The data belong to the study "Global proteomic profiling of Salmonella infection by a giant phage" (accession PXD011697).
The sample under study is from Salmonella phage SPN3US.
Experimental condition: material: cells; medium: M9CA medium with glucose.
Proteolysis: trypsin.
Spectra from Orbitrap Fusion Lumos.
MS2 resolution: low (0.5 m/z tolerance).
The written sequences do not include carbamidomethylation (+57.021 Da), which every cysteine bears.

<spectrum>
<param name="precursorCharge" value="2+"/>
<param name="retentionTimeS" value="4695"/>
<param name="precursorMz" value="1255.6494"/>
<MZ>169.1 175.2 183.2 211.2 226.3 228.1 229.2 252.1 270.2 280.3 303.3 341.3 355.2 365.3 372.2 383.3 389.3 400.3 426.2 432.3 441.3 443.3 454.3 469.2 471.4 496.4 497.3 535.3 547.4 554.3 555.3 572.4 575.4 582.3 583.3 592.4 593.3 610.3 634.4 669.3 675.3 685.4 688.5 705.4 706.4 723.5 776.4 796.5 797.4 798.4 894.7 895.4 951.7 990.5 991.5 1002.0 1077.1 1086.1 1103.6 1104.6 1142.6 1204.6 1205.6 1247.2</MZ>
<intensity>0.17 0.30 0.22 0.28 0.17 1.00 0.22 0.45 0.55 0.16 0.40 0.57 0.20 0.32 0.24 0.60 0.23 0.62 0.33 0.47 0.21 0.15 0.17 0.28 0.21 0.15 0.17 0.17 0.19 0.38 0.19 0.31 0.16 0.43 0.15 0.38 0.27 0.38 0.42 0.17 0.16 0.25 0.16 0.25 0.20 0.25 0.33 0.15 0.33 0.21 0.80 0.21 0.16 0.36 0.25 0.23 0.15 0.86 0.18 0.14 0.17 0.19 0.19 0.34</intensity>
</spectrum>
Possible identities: {"LNLPATLPEGYHTLTLTQDEQR": 0.99}
Molecular formula: C110H176N30O37
Calculated mass: 2509.2813 Da
Precursor mass error: +1.2 ppm
Share of listed intensity explained: 36%
Backbone bonds with an ion: 13 of 21
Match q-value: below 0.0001
Annotated peaks: 175.2 y1, 211.2 b2-NH3, 228.1 b2, 303.3 y2, 341.3 b3, 432.3 y3, 547.4 y4, 592.4 b6-H2O, 610.3 b6, 675.3 y5, 705.4 b7-H2O, 723.5 b7, 776.4 y6, 894.7 y15²⁺, 990.5 y8, 991.5 y8 13C, 1103.6 y9, 1104.6 y9 13C, 1204.6 y10